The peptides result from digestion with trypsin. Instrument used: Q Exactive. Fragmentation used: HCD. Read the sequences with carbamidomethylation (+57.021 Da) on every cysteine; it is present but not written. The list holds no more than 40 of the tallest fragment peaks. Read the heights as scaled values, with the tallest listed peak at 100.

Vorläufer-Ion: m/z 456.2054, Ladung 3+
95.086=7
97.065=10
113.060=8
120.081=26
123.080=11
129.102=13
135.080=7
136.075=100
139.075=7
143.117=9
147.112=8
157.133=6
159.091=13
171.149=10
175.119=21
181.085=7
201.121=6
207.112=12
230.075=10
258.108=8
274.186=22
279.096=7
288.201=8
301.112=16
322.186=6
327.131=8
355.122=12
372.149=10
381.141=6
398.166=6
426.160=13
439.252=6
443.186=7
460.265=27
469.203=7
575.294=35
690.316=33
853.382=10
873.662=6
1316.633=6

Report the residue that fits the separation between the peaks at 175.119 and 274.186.
Difference 99.067, in line with valine (V) (residue mass 99.068).

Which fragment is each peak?
imm(Y) 136.08; y4+ 575.29; y5+ 690.32; y3+ 460.27; y2+ 274.19; y1+ 175.12; b3+ 301.11; imm(W) 159.09; b5-NH3+ 426.16; b4-NH3+ 355.12; b4+ 372.15; int ND 230.08; y6+ 853.38; int DAA 258.11; b5+ 443.19; int YD 279.10

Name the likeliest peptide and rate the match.
ANDAAAYDDWVR
Match confidence: almost certain
Alternative assignments: none

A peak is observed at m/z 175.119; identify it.
m/z 175.119 = y1+; the last residue (R), charge 1+.

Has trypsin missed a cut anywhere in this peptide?
The peptide contains none.

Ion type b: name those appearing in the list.
b3, b4 and b5.